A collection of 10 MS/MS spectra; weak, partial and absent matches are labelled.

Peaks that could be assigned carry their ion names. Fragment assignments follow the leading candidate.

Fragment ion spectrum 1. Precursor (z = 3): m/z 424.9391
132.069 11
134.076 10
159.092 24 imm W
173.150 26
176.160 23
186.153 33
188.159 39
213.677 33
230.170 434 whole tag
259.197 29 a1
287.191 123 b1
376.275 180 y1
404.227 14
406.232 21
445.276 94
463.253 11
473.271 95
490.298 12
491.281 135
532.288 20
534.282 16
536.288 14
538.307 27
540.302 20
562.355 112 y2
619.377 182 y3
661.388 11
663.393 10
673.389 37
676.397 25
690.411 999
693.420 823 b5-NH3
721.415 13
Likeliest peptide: [TMT6plex]-GPIRGWK[TMT6plex] isolated at M+1
Posterior probability: 95%
Modified residues: a TMT 6/10/11-plex tag on the N-terminus and a TMT 6/10/11-plex tag on K7; Elemental formula: C54[13C]8H100N14[15N]2O12; Bonds covered: 4 of 6

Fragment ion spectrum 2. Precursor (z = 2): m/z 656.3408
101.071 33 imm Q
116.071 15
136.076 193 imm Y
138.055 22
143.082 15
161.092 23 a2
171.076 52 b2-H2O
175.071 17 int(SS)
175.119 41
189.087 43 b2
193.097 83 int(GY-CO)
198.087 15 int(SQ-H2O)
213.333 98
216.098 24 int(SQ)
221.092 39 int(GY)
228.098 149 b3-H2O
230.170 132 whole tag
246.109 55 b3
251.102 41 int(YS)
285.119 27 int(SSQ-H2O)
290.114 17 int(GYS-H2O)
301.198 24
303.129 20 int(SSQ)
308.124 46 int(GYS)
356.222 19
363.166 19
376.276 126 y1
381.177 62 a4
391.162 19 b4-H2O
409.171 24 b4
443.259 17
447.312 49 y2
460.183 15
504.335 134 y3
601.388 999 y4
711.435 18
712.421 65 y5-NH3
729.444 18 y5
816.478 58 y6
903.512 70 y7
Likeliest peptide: STGYSSQPGAK[TMT6plex]
Posterior probability: 99%
Modified residues: a TMT 6/10/11-plex tag on K11; Elemental formula: C53[13C]4H91N14[15N]O20; Bonds covered: 9 of 10

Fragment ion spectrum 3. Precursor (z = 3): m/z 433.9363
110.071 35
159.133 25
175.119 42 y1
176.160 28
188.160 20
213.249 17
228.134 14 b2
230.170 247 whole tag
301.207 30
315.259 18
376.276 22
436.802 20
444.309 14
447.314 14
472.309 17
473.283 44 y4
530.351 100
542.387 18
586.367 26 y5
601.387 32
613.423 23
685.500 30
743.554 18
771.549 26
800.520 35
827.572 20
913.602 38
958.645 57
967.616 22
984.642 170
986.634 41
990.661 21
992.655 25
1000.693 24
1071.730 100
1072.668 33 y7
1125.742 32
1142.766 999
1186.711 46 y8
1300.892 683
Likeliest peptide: INK[TMT6plex]ELANIR
Posterior probability: 80%

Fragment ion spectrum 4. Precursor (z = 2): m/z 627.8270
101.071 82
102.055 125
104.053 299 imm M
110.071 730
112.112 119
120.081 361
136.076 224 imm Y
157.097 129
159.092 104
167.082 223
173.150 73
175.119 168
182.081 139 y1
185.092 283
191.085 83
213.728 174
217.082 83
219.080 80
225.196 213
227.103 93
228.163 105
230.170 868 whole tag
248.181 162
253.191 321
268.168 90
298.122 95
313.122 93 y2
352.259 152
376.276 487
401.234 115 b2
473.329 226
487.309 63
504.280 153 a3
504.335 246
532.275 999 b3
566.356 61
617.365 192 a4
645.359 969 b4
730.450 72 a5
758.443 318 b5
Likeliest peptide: [TMT6plex]-NGMIIPSMY
Posterior probability: 98%
Modified residues: a TMT 6/10/11-plex tag on the N-terminus; Elemental formula: C53[13C]4H92N11[15N]O15S2; Bonds covered: 6 of 8

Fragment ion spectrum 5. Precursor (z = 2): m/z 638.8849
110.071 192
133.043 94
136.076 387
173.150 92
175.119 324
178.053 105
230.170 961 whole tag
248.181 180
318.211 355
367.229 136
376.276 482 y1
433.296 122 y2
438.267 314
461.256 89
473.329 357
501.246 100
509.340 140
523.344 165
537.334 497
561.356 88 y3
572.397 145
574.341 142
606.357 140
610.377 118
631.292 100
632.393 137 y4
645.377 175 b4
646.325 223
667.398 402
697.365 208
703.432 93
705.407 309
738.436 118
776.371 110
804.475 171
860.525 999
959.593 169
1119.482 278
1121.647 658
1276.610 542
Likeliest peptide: K[TMT6plex]TEGAQGK[TMT6plex]
Posterior probability: 60%
Other candidates: [TMT6plex]-KTEGAQGK[TMT6plex] - 15%

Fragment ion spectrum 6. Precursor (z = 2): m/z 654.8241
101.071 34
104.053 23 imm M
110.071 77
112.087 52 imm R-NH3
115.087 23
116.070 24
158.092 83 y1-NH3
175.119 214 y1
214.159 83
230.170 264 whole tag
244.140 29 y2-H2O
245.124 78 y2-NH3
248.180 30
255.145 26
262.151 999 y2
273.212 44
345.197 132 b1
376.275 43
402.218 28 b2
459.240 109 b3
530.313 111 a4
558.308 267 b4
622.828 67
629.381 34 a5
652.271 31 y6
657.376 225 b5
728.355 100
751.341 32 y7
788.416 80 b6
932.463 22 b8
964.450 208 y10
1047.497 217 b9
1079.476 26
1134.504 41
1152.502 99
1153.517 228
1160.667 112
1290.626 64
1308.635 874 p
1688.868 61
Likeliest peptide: [TMT6plex]-DGGVVMGSDSR
Posterior probability: 99%
Modified residues: a TMT 6/10/11-plex tag on the N-terminus; Elemental formula: C49[13C]4H90N15[15N]O20S; Bonds covered: 9 of 10

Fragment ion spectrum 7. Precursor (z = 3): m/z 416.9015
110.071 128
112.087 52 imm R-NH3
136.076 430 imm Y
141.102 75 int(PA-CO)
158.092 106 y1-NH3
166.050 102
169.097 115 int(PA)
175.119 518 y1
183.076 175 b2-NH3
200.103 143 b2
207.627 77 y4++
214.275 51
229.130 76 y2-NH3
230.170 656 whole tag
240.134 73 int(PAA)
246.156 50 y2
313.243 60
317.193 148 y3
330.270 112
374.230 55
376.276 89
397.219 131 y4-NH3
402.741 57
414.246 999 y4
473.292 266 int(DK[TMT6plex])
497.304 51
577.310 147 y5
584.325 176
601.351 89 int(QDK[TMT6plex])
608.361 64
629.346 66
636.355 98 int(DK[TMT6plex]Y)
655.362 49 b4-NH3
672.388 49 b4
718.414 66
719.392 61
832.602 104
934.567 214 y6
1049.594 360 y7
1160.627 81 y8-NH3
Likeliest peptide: AQDK[TMT6plex]YPAAR
Posterior probability: 99%
Modified residues: a TMT 6/10/11-plex tag on K4; Elemental formula: C52[13C]4H90N15[15N]O16; Bonds covered: 7 of 8

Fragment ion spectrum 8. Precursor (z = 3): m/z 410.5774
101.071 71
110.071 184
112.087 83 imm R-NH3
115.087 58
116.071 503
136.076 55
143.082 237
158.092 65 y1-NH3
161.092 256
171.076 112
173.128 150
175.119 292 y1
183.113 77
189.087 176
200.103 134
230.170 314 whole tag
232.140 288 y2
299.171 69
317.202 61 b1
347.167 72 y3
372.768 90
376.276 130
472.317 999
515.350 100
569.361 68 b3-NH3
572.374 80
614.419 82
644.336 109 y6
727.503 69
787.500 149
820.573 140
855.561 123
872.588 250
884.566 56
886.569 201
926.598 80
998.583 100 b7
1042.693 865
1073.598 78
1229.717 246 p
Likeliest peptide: [TMT6plex]-SLRPSLN[Deamidated]GR
Posterior probability: 85%
Modified residues: a TMT 6/10/11-plex tag on the N-terminus and deamidation on N7; Elemental formula: C49[13C]4H93N16[15N]O16; Bonds covered: 5 of 8

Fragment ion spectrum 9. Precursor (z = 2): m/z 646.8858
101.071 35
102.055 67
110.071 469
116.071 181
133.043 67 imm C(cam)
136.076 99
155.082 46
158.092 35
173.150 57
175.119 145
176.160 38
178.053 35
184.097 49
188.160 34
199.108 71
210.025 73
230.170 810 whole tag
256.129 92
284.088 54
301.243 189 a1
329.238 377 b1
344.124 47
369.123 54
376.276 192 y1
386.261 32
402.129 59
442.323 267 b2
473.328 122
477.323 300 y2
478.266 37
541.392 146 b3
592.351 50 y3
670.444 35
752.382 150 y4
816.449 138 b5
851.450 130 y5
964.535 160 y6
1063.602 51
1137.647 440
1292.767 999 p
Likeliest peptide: [TMT6plex]-VIVC[Carbamidomethyl]N[Deamidated]TK[TMT6plex]
Posterior probability: 99%
Modified residues: a TMT 6/10/11-plex tag on the N-terminus, carbamidomethylation on C4, deamidation on N5 and a TMT 6/10/11-plex tag on K7; Elemental formula: C51[13C]8H103N11[15N]2O16S; Bonds covered: 6 of 6

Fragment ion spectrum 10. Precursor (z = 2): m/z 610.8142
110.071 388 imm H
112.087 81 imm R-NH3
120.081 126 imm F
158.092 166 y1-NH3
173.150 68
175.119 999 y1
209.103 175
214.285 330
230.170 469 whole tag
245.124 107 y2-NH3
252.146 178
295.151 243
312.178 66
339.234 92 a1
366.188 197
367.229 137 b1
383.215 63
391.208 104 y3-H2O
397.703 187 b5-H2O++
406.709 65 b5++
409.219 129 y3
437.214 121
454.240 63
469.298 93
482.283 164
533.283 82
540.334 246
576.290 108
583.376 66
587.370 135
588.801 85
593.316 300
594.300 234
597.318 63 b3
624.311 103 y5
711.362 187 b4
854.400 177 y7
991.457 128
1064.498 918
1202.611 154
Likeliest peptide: [TMT6plex]-HTENTFSR
Posterior probability: 98%
Modified residues: a TMT 6/10/11-plex tag on the N-terminus; Elemental formula: C49[13C]4H82N15[15N]O17; Bonds covered: 5 of 7

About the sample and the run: Sample organism: Homo sapiens. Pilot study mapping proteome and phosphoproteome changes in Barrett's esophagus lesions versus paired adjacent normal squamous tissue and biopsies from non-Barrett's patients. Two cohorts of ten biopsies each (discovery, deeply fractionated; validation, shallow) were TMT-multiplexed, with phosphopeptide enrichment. The protease used was trypsin. Instrument: Q Exactive HF-X. Fragment peaks have been charge-reduced to 1+ wherever their charge could be determined.